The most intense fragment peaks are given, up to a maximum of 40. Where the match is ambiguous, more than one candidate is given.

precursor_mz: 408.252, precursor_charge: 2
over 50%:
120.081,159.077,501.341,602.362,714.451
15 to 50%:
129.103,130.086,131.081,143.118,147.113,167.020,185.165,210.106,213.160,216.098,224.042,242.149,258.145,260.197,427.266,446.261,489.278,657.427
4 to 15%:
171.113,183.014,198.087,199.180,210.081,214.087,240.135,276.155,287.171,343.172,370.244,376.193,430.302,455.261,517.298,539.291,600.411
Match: TGGVAGLLK 0.99
Modifications: none | Chemical formula: C36H66N10O11 | Calculated monoisotopic mass: 814.4913 Da | Bonds covered: 7 of 8 | Protein match: Dihydrolipoyl dehydrogenase (pdhD, P21880) | Location: 100-108 | Species: Bacillus subtilis | Termini: one end was not made by the enzyme | Residues the ladder does not order: G6-L7
Fragment matches:
| m/z | ion |
|---|---|
| 129.103 | y1-H2O |
| 130.086 | y1-NH3 |
| 131.081 | a2 |
| 143.118 | int. VA-CO |
| 147.113 | y1 |
| 159.077 | b2 |
| 171.113 | int. VA |
| 198.087 | b3-H2O |
| 216.098 | b3 |
| 242.149 | int. AGL |
| 260.197 | y2 |
| 430.302 | y4 |
| 501.341 | y5 |
| 600.411 | y6 |
| 657.427 | y7 |
| 714.451 | y8 |

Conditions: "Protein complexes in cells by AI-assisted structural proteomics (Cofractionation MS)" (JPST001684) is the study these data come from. Sample from Bacillus subtilis subsp. subtilis str. 168. The sample: strain: 168. For digestion, trypsin was used. Mass spectrometer used: Q Exactive.